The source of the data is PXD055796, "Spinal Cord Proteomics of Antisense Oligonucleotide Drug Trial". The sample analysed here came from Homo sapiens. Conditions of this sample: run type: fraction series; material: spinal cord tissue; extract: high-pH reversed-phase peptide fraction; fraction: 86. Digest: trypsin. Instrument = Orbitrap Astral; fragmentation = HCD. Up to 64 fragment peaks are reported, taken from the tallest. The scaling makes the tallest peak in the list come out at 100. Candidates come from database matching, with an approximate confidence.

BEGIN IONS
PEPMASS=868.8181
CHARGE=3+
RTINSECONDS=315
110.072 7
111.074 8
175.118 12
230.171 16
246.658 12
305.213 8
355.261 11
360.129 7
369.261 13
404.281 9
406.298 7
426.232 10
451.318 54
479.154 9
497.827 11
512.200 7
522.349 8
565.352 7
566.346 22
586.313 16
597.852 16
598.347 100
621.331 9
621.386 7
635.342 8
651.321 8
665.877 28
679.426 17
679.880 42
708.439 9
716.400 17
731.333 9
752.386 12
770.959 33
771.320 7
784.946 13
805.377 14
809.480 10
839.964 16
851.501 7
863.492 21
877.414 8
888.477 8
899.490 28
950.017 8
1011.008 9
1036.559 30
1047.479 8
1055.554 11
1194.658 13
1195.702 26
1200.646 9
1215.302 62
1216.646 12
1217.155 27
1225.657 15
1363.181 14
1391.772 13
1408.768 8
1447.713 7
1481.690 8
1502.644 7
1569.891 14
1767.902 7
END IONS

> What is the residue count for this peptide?
15 residues long.

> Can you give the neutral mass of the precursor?
The calculation (m/z − 1.00728) × 3 returns 2603.432 Da.

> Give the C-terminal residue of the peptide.
Residue: lysine (K).

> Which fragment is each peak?
y1 (451.318) | y2 (566.346) | y3 (679.426) | y6 (1036.559) | b1²⁺ (369.261) | b6 (1195.702) | b6²⁺ (598.347) | b7²⁺ (679.880) | b9²⁺ (784.946) | intact tag (305.213)

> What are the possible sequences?
[TMTpro]-K[TMTpro]TGQGDYPLNNELDK[TMTpro]
Confidence in the match: 99%